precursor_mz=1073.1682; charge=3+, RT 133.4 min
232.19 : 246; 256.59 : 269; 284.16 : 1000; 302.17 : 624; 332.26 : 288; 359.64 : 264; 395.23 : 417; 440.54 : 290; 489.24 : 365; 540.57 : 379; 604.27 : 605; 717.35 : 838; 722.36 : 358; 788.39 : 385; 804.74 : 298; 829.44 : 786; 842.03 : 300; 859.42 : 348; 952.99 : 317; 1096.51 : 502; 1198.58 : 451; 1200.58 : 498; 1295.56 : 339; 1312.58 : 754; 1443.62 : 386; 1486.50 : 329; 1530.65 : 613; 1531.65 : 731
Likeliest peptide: TTVVADKNPFQQNMLSMSECYILDNGGNK, 0.90
Modifications: none
Chemical formula: C136H217N37O47S3
Mass error: -1.9 ppm
Share of listed intensity explained: 61%
Cleavages seen: 10 of 28
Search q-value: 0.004
Peak assignments: 284.16 -> b3-H2O | 302.17 -> b3 | 489.24 -> y5 | 604.27 -> y6 | 717.35 -> y7 | 722.36 -> b13^2 | 829.44 -> b8 | 1096.51 -> y10 | 1295.56 -> y12-NH3 | 1312.58 -> y12 | 1443.62 -> y13 | 1530.65 -> y14 | 1531.65 -> y14 13C

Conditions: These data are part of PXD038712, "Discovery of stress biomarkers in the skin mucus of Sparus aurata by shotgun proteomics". The sample was obtained from Sparus aurata. Sample conditions: material: skin mucus; treatment: hypoxia. The digest was prepared with trypsin. Instrument used: Q Exactive.